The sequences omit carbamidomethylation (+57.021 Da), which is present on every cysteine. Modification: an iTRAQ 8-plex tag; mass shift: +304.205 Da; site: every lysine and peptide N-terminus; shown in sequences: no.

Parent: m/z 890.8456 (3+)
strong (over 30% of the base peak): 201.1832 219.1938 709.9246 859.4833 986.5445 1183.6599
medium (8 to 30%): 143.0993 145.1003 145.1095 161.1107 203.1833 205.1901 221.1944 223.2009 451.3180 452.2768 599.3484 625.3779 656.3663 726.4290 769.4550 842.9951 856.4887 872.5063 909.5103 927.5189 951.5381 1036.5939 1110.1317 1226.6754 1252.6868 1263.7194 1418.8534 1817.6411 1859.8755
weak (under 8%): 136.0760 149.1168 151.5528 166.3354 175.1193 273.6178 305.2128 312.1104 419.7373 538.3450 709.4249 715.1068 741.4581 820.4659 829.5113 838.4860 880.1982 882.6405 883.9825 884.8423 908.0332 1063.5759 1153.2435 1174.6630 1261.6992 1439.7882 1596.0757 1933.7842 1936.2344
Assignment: FFGISAPLDKPYTSSK
Est. probability: 99%
Next best: n/a
Monoisotopic mass: 2669.5197 Da
Intensity explained: 46%
Cleavages seen: 12 of 15
Observed mass: 2669.515 Da
Order not shown by the fragments: P7-D9, P11-Y12
Peak assignments:
y1 451.3180
y2 538.3450
y3 625.3779
y4 726.4290
y6 986.5445
y7 1418.8534
y7 2+ 709.9246
y10 2+ 872.5063
y11 2+ 908.0332
y12 2+ 951.5381
y14 2+ 1036.5939
y15 2+ 1110.1317
b1 452.2768
b2 599.3484
b3 656.3663
b4 769.4550
b5 856.4887
b6 927.5189
b9 1252.6868
b10 2+ 842.9951
b5-H2O 838.4860
b6-H2O 909.5103
a4 741.4581
p-H2O 3+ 884.8423
imm Y 136.0760
whole tag 305.2128

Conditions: The origin of the sample is Phaeodactylum tricornutum. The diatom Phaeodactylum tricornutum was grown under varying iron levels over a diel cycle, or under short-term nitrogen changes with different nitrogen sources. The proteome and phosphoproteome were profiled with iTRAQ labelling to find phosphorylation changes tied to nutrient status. Experimental condition: material: cells; fraction: fraction 1. Instrument = LTQ Orbitrap Velos.